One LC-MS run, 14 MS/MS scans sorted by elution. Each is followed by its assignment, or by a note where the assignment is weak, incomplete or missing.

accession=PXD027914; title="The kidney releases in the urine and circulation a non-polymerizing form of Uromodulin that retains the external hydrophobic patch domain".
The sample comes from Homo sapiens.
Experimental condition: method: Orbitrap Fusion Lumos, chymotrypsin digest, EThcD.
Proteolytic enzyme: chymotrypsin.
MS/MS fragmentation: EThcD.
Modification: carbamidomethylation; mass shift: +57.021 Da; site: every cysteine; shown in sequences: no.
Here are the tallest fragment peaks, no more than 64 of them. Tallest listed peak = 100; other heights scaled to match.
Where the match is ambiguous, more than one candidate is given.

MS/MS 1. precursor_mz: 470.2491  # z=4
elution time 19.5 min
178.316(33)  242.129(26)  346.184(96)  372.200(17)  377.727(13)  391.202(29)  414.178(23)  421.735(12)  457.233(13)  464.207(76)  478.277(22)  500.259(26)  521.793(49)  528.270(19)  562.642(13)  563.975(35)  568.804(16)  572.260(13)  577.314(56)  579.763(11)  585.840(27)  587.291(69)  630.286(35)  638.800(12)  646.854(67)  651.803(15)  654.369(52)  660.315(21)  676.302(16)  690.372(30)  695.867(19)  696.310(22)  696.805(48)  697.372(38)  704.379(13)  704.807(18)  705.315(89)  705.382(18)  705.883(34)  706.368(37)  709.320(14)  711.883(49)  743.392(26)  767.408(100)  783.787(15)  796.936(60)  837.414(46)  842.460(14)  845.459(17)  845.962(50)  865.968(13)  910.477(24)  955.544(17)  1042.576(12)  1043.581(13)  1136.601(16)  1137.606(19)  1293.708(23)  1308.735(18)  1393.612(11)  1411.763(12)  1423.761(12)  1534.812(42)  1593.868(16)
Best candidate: DGRGPSRVISKHDLGHF
Confidence in the match: very strong, 99%
Interpreted peaks: [(346.184, "c3"), (372.200, "c7++"), (421.735, "c8++"), (457.233, "z4"), (478.277, "c9++"), (500.259, "c5"), (521.793, "c10++"), (563.975, "z15+++"), (568.804, "z10++"), (572.260, "z5"), (577.314, "c16+++"), (585.840, "c11++"), (587.291, "c6"), (646.854, "z11++"), (654.369, "c12++"), (690.372, "z12++"), (709.320, "z6"), (711.883, "c13++"), (743.392, "c7"), (767.408, "z14++"), (796.936, "c15++"), (837.414, "z7"), (842.460, "c8"), (845.459, "z15++"), (955.544, "c9"), (1042.576, "c10"), (1043.581, "c10 isotope"), (1136.601, "z10"), (1137.606, "z10+H"), (1293.708, "z11+H"), (1534.812, "z14+H")]

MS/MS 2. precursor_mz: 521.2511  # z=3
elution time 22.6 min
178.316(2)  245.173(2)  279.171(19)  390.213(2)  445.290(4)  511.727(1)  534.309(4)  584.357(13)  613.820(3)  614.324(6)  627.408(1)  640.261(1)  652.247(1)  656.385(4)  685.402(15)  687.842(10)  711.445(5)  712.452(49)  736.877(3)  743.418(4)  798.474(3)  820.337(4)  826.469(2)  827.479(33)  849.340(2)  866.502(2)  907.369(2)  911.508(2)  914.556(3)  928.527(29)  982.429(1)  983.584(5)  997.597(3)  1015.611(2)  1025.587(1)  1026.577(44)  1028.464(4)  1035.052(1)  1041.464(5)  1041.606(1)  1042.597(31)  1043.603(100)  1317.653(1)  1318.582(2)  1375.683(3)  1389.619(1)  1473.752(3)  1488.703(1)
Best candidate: RATVNPSAPRCM(ox)W
Confidence in the match: strong, 90%
Interpreted peaks: [(245.173, "c2"), (390.213, "b8-H2O++"), (445.290, "c4"), (534.309, "c10++"), (614.324, "c11++"), (652.247, "z4"), (656.385, "c6"), (687.842, "c12++"), (743.418, "c7"), (820.337, "z6"), (907.369, "z7"), (911.508, "c9"), (1318.582, "z11"), (1389.619, "z12")]

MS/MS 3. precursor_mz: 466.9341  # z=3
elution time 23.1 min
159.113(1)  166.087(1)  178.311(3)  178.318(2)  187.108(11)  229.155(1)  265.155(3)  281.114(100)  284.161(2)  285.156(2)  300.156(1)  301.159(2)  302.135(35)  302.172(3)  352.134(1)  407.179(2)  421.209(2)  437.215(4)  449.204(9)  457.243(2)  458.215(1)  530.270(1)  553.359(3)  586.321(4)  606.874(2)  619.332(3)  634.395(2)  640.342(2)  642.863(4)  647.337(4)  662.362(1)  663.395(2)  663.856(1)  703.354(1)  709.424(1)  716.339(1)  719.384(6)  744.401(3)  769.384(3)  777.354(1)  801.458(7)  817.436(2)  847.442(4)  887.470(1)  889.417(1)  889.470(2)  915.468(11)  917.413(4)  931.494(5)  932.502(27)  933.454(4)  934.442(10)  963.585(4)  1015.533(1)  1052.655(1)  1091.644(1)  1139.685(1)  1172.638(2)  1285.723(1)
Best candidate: YQQKPGQAPRLL
Confidence in the match: strong, 90%
Interpreted peaks: [(437.215, "c3"), (530.270, "b4-H2O"), (553.359, "z5"), (586.321, "c10++"), (642.863, "c11++"), (662.362, "c5"), (719.384, "c6"), (847.442, "c7"), (963.585, "z9"), (1015.533, "c9"), (1091.644, "z10")]

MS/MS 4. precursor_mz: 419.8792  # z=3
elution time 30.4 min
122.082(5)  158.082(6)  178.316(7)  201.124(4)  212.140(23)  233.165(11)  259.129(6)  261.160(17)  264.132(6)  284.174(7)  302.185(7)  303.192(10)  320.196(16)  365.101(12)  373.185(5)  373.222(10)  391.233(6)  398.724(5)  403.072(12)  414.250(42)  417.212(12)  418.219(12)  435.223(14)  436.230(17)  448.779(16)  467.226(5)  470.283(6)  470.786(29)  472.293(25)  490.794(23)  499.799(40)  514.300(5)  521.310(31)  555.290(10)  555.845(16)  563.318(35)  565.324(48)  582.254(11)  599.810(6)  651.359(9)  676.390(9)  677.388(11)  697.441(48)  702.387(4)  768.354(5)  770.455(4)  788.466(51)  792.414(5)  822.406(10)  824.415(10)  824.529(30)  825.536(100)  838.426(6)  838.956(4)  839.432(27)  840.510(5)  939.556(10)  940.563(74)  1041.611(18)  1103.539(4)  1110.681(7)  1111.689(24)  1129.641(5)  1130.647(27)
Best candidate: TNYADSVKGRF
Confidence in the match: moderate, 80%
Interpreted peaks: [(467.226, "c4"), (555.290, "c10++"), (582.254, "c5"), (677.388, "z6"), (768.354, "c7"), (792.414, "z7")]

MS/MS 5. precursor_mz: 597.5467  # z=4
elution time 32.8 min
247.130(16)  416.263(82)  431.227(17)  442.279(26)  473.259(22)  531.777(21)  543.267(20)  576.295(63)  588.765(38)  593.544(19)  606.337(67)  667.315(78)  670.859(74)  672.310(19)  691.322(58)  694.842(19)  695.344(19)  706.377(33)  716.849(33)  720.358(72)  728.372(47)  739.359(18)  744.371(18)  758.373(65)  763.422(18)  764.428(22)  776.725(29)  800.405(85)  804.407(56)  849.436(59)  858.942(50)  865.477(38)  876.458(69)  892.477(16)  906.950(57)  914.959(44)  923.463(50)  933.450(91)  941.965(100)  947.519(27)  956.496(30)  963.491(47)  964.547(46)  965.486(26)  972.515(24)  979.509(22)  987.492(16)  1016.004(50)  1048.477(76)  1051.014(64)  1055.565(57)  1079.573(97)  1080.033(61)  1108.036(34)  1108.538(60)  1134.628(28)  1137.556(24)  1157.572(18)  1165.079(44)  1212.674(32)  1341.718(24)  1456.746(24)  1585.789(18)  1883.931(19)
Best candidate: VGNKCDLEDERVVGKEQGQNL
Confidence in the match: very strong, 99%
Interpreted peaks: [(416.263, "c4"), (431.227, "y4"), (543.267, "z5"), (576.295, "c5"), (606.337, "z11++"), (667.315, "c11++"), (670.859, "z12++"), (672.310, "z6"), (691.322, "c6"), (716.849, "c12++"), (720.358, "c19+++"), (728.372, "z13++"), (744.371, "y19+++"), (758.373, "c20+++"), (800.405, "z7"), (804.407, "c7"), (849.436, "z15++"), (858.942, "c15++"), (906.950, "z16++"), (923.463, "c16++"), (933.450, "c8"), (956.496, "z9"), (972.515, "y9"), (987.492, "c17++"), (1016.004, "c18++"), (1048.477, "c9"), (1051.014, "z18++"), (1055.565, "z10"), (1080.033, "c19++"), (1108.036, "z19++"), (1108.538, "z19++ isotope"), (1212.674, "z11+H"), (1341.718, "z12+H"), (1456.746, "z13+H"), (1585.789, "z14+H")]

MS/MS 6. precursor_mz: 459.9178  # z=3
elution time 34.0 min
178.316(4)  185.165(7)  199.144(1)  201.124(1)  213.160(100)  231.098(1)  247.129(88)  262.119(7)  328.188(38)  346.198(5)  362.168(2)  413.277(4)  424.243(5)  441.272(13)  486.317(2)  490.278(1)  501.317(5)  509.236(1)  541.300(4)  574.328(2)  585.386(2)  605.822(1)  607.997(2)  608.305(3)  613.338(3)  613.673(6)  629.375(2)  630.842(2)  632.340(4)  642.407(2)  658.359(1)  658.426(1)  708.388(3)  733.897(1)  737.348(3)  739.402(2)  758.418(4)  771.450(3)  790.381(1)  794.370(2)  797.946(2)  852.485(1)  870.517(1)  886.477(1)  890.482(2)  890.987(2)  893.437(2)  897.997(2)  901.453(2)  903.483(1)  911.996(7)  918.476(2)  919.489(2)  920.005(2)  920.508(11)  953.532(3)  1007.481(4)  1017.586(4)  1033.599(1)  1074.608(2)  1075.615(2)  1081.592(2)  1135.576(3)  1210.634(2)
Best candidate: TEGGFVEGVNKKL
Confidence in the match: strong, 90%
Interpreted peaks: [(231.098, "b2"), (362.168, "c4"), (486.317, "z4"), (509.236, "c5"), (574.328, "y11++"), (585.386, "z5"), (608.305, "c6"), (630.842, "z12++"), (632.340, "c12++"), (642.407, "z6"), (658.426, "y6"), (737.348, "c7"), (771.450, "z7"), (794.370, "c8"), (870.517, "z8"), (893.437, "c9"), (1007.481, "c10"), (1017.586, "z9"), (1033.599, "y9"), (1074.608, "z10"), (1075.615, "z10+H"), (1135.576, "c11")]

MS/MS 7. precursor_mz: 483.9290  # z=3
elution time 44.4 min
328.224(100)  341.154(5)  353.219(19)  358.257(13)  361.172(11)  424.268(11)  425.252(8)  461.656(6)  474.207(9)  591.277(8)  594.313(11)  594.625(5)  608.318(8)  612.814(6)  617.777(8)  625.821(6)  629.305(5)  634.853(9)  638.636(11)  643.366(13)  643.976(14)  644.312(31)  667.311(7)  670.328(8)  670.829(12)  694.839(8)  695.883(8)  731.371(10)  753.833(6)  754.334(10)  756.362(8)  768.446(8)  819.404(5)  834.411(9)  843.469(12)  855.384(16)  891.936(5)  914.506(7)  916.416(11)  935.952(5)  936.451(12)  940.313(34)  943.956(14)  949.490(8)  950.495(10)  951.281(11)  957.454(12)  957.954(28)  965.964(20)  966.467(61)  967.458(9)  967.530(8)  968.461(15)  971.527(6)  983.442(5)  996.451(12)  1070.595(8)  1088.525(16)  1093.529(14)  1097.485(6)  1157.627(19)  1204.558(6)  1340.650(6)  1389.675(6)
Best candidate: ALRDVAAEAGVSKY
Confidence in the match: strong, 90%
Interpreted peaks: [(358.257, "c3"), (608.318, "z6"), (634.853, "b13++"), (643.366, "c13++"), (843.469, "c8"), (914.506, "c9"), (971.527, "c10"), (1070.595, "c11"), (1093.529, "z11"), (1157.627, "c12")]

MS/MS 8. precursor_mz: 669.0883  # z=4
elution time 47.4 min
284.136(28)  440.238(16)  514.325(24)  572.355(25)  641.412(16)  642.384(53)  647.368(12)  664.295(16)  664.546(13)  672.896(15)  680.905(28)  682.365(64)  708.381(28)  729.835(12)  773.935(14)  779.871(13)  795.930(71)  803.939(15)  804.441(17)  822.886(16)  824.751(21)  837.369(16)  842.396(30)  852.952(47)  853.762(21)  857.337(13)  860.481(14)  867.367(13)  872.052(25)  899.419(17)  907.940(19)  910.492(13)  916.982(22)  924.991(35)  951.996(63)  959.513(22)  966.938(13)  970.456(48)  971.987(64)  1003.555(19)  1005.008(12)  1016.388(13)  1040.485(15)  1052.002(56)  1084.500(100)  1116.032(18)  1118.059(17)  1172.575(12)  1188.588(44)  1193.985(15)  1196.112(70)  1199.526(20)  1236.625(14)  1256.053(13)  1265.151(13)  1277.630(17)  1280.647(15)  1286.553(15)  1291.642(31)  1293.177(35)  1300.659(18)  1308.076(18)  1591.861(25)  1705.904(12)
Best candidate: EHRLECGANDMKVSLGKCQLKSL
Confidence in the match: very strong, 99%
Interpreted peaks: [(284.136, "c2"), (440.238, "c3"), (572.355, "z5"), (672.896, "z12++"), (680.905, "y12++"), (682.365, "c5"), (729.835, "c12++"), (795.930, "z14++"), (803.939, "y14++"), (804.441, "y14++ isotope"), (822.886, "c14++"), (824.751, "c21+++"), (842.396, "c6"), (852.952, "z15++"), (853.762, "c22+++"), (860.481, "z7"), (899.419, "c7"), (907.940, "c16++"), (916.982, "z17++"), (924.991, "y17++"), (970.456, "c8"), (971.987, "c17++"), (1005.008, "y18++"), (1052.002, "c18++"), (1084.500, "c9"), (1116.032, "c19++"), (1118.059, "z20++"), (1172.575, "c20++"), (1196.112, "z21++"), (1199.526, "c10"), (1236.625, "c21++"), (1591.861, "z14+H"), (1705.904, "z15+H")]

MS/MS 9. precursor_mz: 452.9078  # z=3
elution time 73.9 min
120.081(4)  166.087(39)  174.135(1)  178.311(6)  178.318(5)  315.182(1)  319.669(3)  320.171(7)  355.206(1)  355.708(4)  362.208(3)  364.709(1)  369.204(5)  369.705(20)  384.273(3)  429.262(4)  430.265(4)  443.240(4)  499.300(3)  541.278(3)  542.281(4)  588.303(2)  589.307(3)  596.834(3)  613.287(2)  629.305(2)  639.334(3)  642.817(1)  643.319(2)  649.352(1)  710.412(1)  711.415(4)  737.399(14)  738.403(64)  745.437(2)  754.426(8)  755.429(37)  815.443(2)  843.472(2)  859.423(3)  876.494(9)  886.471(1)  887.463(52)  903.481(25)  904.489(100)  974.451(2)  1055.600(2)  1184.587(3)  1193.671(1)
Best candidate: RLPDFVNPVHY
Confidence in the match: strong, 90%
Interpreted peaks: [(120.081, "imm. F"), (174.135, "c1"), (355.708, "b6-H2O++"), (364.709, "b6++"), (384.273, "c3"), (499.300, "c4"), (596.834, "c10++"), (613.287, "z5"), (629.305, "y5"), (745.437, "c6"), (859.423, "z7"), (974.451, "z8"), (1055.600, "c9"), (1184.587, "z10")]

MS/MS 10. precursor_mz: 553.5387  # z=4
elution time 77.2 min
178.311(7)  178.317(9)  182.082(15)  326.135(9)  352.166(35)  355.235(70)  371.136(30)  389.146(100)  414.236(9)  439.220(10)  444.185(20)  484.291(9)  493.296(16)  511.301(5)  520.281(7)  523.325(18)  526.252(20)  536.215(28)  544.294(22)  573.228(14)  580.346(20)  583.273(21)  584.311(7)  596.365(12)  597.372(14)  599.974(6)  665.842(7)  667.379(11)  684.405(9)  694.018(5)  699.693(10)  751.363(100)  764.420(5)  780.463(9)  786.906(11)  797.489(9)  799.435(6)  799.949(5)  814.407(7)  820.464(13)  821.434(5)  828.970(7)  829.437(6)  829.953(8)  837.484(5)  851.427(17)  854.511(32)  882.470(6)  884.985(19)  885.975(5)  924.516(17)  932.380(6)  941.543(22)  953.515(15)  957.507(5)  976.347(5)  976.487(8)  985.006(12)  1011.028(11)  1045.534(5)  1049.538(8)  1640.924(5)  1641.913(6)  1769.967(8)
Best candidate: SSDHEKLKPQYLEELPGQL
Confidence in the match: very strong, 99%
Interpreted peaks: [(414.236, "y4"), (444.185, "c4"), (511.301, "z5"), (520.281, "c9++"), (573.228, "c5"), (584.311, "c10++"), (599.974, "b15+++"), (665.842, "c11++"), (694.018, "b18+++"), (699.693, "c18+++"), (764.420, "y13++"), (786.906, "c13++"), (814.407, "c7"), (820.464, "z14++"), (851.427, "c14++"), (882.470, "z8"), (884.985, "z15++"), (953.515, "z16++"), (976.487, "b17++"), (985.006, "c17++"), (1011.028, "z17++"), (1045.534, "z9"), (1640.924, "z14+H"), (1641.913, "z14+H isotope"), (1769.967, "z15+H")]

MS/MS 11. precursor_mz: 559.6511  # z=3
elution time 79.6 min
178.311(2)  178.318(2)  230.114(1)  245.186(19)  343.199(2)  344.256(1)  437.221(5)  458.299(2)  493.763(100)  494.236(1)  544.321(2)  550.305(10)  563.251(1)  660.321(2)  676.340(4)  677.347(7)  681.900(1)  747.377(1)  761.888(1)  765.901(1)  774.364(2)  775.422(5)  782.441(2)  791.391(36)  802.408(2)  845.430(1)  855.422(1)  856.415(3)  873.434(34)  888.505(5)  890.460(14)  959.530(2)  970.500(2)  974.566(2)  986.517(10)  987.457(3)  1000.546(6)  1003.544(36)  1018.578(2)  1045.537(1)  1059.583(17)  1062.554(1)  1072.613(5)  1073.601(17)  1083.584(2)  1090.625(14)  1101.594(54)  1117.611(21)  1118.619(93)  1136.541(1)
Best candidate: LNVLFPPHTTPKAEL
Confidence in the match: weak, 60%
Interpreted peaks: [(681.900, "c12++"), (782.441, "y14++")]

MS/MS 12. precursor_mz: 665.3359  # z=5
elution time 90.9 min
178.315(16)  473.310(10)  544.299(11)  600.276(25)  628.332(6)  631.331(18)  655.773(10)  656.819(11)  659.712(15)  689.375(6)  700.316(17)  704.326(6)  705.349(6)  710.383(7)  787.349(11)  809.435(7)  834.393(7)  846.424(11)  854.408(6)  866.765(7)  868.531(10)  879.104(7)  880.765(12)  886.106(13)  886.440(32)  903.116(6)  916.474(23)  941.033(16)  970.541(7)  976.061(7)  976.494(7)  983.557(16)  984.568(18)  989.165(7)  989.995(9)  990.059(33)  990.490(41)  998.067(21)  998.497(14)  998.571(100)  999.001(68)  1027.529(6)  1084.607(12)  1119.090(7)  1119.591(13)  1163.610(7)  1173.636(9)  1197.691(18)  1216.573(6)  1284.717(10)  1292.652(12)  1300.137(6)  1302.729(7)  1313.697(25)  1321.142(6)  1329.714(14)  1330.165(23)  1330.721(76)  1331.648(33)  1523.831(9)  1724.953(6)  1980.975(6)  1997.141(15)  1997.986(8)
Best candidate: DNLEKETEGLRQEM(ox)SKDLEEVKAKVQPY
Confidence in the match: weak, 60%
Interpreted peaks: [(689.375, "z6"), (809.435, "z14++"), (879.104, "c22+++"), (903.116, "z23+++"), (1173.636, "y10-NH3")]

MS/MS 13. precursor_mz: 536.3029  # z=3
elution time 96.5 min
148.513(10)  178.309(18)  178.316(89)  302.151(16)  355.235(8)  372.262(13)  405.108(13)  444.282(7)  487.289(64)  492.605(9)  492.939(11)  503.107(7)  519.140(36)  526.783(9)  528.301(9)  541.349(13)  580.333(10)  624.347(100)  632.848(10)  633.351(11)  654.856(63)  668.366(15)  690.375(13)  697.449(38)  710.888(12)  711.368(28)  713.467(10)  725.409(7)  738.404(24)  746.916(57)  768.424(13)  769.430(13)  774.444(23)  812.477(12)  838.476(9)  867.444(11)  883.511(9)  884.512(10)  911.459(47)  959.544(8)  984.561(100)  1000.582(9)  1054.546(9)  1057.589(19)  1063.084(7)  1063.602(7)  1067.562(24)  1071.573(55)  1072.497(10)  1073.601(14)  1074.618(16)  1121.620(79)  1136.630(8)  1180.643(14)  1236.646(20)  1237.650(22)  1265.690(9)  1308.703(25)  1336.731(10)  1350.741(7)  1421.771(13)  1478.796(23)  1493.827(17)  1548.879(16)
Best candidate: LGALDHTADRLQAIL
Confidence in the match: very strong, 99%
Interpreted peaks: [(355.235, "b4"), (372.262, "c4"), (444.282, "y4"), (487.289, "c5"), (541.349, "z5"), (624.347, "c6"), (654.856, "c12++"), (690.375, "c13++"), (697.449, "z6"), (710.888, "z13++"), (713.467, "y6"), (738.404, "b14++"), (746.916, "c14++"), (812.477, "z7"), (883.511, "z8"), (884.512, "z8 isotope"), (911.459, "c9"), (984.561, "z9"), (1000.582, "y9"), (1067.562, "c10"), (1121.620, "z10"), (1180.643, "c11"), (1236.646, "z11"), (1237.650, "z11+H"), (1308.703, "c12"), (1350.741, "z12+H"), (1421.771, "z13+H"), (1478.796, "z14+H")]

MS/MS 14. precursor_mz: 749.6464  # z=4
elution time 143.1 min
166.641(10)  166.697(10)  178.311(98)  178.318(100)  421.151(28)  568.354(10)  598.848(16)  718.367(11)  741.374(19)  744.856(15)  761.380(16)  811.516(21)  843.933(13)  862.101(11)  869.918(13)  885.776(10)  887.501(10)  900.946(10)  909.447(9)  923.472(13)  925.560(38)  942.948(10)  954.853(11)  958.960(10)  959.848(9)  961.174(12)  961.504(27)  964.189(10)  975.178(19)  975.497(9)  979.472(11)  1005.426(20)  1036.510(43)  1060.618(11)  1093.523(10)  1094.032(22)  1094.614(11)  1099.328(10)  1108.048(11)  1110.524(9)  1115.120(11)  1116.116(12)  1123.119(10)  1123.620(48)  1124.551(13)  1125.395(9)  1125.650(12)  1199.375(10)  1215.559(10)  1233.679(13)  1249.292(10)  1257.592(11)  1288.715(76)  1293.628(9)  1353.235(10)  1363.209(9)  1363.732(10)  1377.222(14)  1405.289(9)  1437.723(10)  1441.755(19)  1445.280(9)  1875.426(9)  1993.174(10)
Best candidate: NCEEPTEKLPFPIIDDRNRELAILL
Confidence in the match: very strong, 99%
Interpreted peaks: [(421.151, "c3"), (568.354, "internal-PFPII"), (598.848, "z10++"), (811.516, "z7"), (862.101, "c21+++"), (885.776, "c22+++"), (900.946, "c15++"), (923.472, "c23+++"), (925.560, "z8"), (961.174, "y24+++"), (961.504, "y24+++ isotope"), (1005.426, "c8"), (1036.510, "c17++"), (1060.618, "z18++"), (1093.523, "c18++"), (1094.032, "c18++ isotope"), (1215.559, "c10"), (1288.715, "z22++"), (1353.235, "z23++")]